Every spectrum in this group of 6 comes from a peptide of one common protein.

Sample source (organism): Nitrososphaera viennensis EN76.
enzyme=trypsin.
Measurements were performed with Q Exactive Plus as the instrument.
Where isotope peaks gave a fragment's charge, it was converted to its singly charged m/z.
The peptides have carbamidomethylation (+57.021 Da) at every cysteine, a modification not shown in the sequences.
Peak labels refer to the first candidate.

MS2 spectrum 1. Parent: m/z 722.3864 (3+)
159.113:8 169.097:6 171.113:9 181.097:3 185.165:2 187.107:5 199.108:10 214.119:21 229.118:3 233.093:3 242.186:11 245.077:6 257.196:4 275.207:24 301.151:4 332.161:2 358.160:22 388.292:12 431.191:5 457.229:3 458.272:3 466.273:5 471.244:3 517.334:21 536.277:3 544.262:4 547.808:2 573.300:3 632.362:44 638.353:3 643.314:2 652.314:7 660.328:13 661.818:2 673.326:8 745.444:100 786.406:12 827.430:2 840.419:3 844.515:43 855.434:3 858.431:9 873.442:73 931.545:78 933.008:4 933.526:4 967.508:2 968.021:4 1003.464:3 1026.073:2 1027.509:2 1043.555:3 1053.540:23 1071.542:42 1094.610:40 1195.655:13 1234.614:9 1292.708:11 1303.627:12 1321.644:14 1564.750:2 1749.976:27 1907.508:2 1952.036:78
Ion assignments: 745.444 y6, 1952.036 y17, 931.545 y8, 873.442 b9, 632.362 y5, 844.515 y7, 1071.542 b11, 1094.610 y9, 1749.976 y15, 275.207 y2, 1053.540 b11-H2O, 358.160 IDE internal, 214.119 b3, 517.334 y4, 1321.644 b13, 1195.655 y10, 388.292 y3, 786.406 b8, 1303.627 b13-H2O, 1292.708 y11, 242.186 LK internal, 199.108 PT internal, 1234.614 b12, 171.113 PT-CO internal, 673.326 b7, 159.113 VS-CO internal, 652.314 b13-H2O++, 169.097 VS-H2O internal, 245.077 DE internal, 466.273 y8++, 187.107 VS internal, 301.151 b4, 933.008 y16++, 257.196 y2-H2O, 181.097 PT-H2O internal, 458.272 TRLS internal, 471.244 IDEL internal, 229.118 ID internal, 536.277 b11++, 457.229 VIDE internal, 855.434 b9-H2O, 1043.555 a11, 547.808 y9++, 967.508 y17-H2O++
First choice: GGVSDTRLSPTYSVIDELKK 0.99

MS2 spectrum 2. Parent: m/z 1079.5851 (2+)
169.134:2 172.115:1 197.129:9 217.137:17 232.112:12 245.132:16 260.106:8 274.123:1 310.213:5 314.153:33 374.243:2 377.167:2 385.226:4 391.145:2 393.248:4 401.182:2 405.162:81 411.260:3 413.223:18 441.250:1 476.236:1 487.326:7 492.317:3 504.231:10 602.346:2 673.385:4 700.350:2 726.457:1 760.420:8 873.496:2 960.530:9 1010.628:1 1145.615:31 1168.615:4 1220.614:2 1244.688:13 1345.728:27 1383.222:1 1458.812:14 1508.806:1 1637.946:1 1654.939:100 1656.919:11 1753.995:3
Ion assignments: 1654.939 y17, 405.162 b3, 1145.615 y12, 1345.728 y14, 217.137 a2, 245.132 b2, 1458.812 y15, 1244.688 y13, 232.112 CV-CO internal, 504.231 b4, 960.530 y10, 197.129 VP internal, 760.420 y8, 260.106 CV internal, 487.326 y5, 310.213 PVL internal, 673.385 y7, 1753.995 y18, 411.260 PVLT internal, 377.167 a3, 700.350 b6, 374.243 y4, 873.496 y9, 169.134 VP-CO internal, 602.346 y6, 274.123 IC internal, 476.236 a4
First choice: MICVPVLTVGQSLSADLGAVK 0.99

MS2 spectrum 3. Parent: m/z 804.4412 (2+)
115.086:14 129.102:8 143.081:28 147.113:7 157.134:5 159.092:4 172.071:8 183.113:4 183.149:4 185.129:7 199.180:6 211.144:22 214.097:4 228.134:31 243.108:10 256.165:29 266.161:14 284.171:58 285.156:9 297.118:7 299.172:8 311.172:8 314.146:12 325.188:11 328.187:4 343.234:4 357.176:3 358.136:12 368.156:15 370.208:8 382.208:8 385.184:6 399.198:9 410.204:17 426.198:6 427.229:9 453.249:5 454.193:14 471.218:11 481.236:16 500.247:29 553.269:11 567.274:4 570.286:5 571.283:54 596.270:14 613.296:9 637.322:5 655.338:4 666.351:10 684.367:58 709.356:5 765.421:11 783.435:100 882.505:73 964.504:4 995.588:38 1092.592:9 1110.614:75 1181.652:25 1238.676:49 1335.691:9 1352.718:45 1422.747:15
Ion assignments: 783.435 y7, 1110.614 y10, 882.505 y8, 284.171 y2, 684.367 y6, 571.283 y5, 1238.676 y12, 1352.718 y13, 995.588 y9, 228.134 LN internal, 500.247 y4, 256.165 b3, 143.081 b2, 1181.652 y11, 410.204 b5-NH3, 481.236 b6-NH3, 115.086 a2, 596.270 b7-NH3, 266.161 y2-H2O, 358.136 NGAD internal, 765.421 y7-H2O, 553.269 y5-H2O, 243.108 NGA internal, 666.351 y6-H2O, 1335.691 y13-NH3, 285.156 LNG internal, 613.296 b7, 399.198 y3, 427.229 b5, 370.208 b4, 299.172 ALN internal, 129.102 y1-H2O, 172.071 NG internal, 147.113 y1, 185.129 AL internal, 709.356 b8-NH3, 157.134 AL-CO internal, 328.187 DLV internal, 357.176 GADL internal
First choice: AALNGADLVVLATDHK 0.99

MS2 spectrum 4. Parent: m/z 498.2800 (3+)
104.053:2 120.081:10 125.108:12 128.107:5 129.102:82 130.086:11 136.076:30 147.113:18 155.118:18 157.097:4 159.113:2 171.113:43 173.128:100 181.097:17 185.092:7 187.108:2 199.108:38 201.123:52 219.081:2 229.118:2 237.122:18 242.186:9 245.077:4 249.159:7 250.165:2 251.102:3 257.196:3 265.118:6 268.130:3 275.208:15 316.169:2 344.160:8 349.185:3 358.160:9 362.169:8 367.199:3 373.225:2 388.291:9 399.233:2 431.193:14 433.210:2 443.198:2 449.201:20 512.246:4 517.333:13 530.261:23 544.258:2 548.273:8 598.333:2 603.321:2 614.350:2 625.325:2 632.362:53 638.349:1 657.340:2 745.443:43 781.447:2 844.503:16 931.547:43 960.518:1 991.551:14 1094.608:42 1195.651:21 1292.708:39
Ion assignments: 173.128 a2, 129.102 y1-H2O, 632.362 y5, 201.123 b2, 171.113 PT-CO internal, 931.547 y8, 745.443 y6, 1094.608 y9, 1292.708 y11, 199.108 PT internal, 136.076 imm(Y), 1195.651 y10, 449.201 SPTY internal, 147.113 y1, 237.122 TY-CO internal, 181.097 PT-H2O internal, 844.503 y7, 275.208 y2, 517.333 y4, 130.086 y1-NH3, 388.291 y3, 358.160 IDE internal, 242.186 LK internal, 344.160 PTY-H2O internal, 548.273 PTYSV internal, 362.169 PTY internal, 185.092 SP internal, 265.118 TY internal, 157.097 SP-CO internal, 245.077 DE internal, 257.196 y2-H2O, 251.102 YS internal, 159.113 SV-CO internal, 373.225 y6++, 614.350 y5-H2O, 229.118 ID internal, 250.165 y4-H2O++, 187.108 SV internal, 598.333 y10++, 638.349 y11-NH3++
First choice: LSPTYSVIDELKK 0.99

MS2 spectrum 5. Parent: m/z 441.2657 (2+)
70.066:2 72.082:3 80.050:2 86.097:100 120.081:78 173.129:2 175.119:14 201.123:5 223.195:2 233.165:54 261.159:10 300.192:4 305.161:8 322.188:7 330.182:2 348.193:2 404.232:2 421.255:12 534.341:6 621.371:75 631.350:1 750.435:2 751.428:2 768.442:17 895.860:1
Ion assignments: 86.097 imm(L/I), 120.081 imm(F), 621.371 y5, 233.165 a2, 768.442 y6, 175.119 y1, 421.255 y3, 261.159 b2, 305.161 y2-NH3, 322.188 y2, 534.341 y4, 201.123 SL internal, 300.192 SLV internal, 72.082 imm(V), 173.129 SL-CO internal, 348.193 b3, 404.232 y3-NH3, 330.182 b3-H2O, 750.435 y6-H2O
First choice: LFSLVFR 0.99

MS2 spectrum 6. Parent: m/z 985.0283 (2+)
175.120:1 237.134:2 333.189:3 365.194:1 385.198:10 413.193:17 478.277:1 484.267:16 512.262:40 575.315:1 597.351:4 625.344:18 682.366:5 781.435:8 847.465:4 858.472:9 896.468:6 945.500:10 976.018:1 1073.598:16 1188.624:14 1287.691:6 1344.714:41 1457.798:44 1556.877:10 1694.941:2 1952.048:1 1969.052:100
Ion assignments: 1969.052 prec, 1457.798 y14, 1344.714 y13, 512.262 b5, 625.344 b6, 413.193 b4, 484.267 a5, 1073.598 y10, 1188.624 y11, 1556.877 y15, 945.500 y9, 385.198 a4, 858.472 y8, 781.435 b8, 1287.691 y12, 896.468 b9, 682.366 b7, 597.351 a6, 847.465 y16++, 333.189 y3, 237.134 HV internal, 175.120 y1, 976.018 prec-H2O++, 575.315 y5, 365.194 GAHV internal
First choice: FGAHVIGVDKSPSVLESAR 0.99

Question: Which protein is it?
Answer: UDP-N-acetyl-D-mannosamine dehydrogenase (NVIE_027330, A0A060HPE7).

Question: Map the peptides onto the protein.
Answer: FGAHVIGVDKSPSVLESAR (43-61), MICVPVLTVGQSLSADLGAVK (102-122), LFSLVFR (210-216), GGVSDTRLSPTYSVIDELKK (350-369), LSPTYSVIDELKK (357-369), AALNGADLVVLATDHK (400-415).

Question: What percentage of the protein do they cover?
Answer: 18% coverage, from 83 of 457 residues.